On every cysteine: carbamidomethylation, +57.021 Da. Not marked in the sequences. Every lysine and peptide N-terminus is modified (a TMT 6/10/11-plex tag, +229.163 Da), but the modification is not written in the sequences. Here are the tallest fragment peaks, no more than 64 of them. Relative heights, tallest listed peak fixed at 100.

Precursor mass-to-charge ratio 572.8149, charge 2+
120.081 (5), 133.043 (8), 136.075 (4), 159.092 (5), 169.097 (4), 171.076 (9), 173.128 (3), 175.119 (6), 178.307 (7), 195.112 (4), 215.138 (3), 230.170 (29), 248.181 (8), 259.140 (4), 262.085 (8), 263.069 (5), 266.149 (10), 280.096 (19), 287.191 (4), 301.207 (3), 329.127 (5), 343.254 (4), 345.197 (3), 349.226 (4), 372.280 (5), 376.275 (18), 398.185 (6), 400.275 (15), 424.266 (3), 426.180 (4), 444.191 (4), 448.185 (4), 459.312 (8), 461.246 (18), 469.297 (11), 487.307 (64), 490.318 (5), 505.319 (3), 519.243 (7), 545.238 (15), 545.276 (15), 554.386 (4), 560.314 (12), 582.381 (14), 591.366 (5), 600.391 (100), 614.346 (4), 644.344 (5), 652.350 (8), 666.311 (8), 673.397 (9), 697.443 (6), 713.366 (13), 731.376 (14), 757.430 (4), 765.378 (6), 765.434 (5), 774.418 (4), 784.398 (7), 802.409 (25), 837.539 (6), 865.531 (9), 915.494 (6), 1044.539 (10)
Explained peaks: 600.391 (b4), 487.307 (b3), 230.170 (intact tag), 280.096 (y2), 545.238 (y5), 400.275 (b2), 582.381 (b4-H2O), 469.297 (b3-H2O), 266.149 (int(PPA)), 865.531 (b7), 262.085 (y2-H2O), 133.043 (C(cam) immonium), 459.312 (a3), 837.539 (a7), 697.443 (b5), 372.280 (a2), 329.127 (int(PAC)), 426.180 (int(PPAC)), 448.185 (y4), 195.112 (int(PP)), 287.191 (b1), 169.097 (int(PA))
Proposed peptide: GLSLPPACT (99%)
Modified residues: only the fixed ones | Molecular formula: C47[13C]4H86N11[15N]O15S | Calculated mass: 1143.6161 Da | Bonds covered: 6 of 8 | From protein: Creatine kinase U-type, mitochondrial (Ckmt1, P30275) | Position in protein: 173-181 | Protein's organism: Mus musculus | Neutral mass: 1143.615 Da | Specificity: one end was not made by the enzyme

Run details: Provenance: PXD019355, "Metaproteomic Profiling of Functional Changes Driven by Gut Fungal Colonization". The material is from Mus musculus. Conditions of this sample: material: jejunal tissue. For digestion, trypsin was used. Instrument: Orbitrap Fusion Lumos (fragmentation by HCD).